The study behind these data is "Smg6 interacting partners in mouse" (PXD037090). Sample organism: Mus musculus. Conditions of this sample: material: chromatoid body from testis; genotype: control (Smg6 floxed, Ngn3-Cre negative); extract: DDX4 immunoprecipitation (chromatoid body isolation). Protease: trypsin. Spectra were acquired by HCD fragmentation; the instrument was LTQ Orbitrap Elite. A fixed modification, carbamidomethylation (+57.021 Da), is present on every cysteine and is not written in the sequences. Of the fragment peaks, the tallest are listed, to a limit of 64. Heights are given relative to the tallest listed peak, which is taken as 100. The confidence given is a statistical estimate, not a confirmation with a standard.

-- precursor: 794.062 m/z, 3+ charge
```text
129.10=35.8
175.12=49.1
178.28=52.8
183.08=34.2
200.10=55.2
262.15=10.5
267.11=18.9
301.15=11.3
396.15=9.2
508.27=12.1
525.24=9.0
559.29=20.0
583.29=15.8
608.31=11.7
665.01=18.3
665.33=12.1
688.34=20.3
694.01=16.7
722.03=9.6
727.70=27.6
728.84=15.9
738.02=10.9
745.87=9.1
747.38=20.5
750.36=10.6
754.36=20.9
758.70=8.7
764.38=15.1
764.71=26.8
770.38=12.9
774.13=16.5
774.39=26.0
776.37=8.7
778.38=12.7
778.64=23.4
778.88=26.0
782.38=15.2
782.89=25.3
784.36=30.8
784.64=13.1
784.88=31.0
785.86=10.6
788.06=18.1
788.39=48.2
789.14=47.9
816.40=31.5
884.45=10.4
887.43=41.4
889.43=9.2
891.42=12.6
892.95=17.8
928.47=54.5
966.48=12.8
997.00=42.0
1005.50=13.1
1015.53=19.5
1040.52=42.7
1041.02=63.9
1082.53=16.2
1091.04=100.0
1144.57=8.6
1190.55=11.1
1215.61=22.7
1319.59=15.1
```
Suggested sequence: AQTSHANLRADAEKAQEQQQR
Confidence: 99%
Formula: C95H158N36O36 | Calculated monoisotopic mass: 2379.1639 Da | Share of listed intensity explained: 60% | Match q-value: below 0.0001 | Precursor neutral mass: 2379.164 Da | Order not fixed by the main ion series: A1-Q2, N7-D11
Assigned peaks: 1091.04 = y19++, 1041.02 = y18++ M+1, 200.10 = b2, 928.47 = y16++, 175.12 = y1, 788.39 = prec-NH3+++, 1040.52 = y18++, 997.00 = y17++, 887.43 = y7, 183.08 = b2-NH3, 816.40 = y6, 727.70 = y19+++, 774.39 = b15-NH3++, 782.89 = b15++, 1215.61 = y10, 747.38 = b14++, 688.34 = y5, 559.29 = y4, 1015.53 = y8, 788.06 = prec-H2O+++, 892.95 = y15++, 694.01 = y18+++, 1082.53 = y19-NH3++, 583.29 = b11++, 770.38 = y13-H2O++, 508.27 = y8++, 608.31 = y10++, 301.15 = b3, 525.24 = b5, 1144.57 = y9